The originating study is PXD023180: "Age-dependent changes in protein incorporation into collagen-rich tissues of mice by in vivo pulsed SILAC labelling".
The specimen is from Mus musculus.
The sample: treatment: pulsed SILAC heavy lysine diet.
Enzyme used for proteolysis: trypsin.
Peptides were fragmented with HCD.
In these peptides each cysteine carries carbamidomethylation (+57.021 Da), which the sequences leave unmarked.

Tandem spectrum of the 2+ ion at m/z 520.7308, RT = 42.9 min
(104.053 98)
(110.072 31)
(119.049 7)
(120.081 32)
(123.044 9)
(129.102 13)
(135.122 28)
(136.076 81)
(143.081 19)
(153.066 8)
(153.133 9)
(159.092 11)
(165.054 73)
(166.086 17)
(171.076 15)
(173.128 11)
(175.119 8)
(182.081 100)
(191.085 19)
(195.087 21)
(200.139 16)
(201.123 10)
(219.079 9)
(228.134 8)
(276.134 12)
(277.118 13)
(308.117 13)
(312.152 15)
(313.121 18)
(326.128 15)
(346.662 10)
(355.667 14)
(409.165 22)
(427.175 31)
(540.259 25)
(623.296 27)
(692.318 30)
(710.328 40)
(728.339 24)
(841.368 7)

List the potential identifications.
1. HGMTLTSMY	0.99

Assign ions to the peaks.
  104.05 M immonium
  110.07 H immonium
  136.08 Y immonium
  182.08 y1
  191.09 int. SM-CO
  195.09 b2
  219.08 int. SM
  308.12 b3-H2O
  312.15 b6-H2O(2+)
  313.12 y2
  326.13 b3
  355.67 b7-H2O(2+)
  409.17 b4-H2O
  427.18 b4
  540.26 b5
  623.30 b6-H2O
  710.33 b7-H2O
  728.34 b7
  841.37 b8-H2O

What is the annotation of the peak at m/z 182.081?
You are looking at y1 at m/z 182.081, which corresponds to the last residue (Y), charge 1+.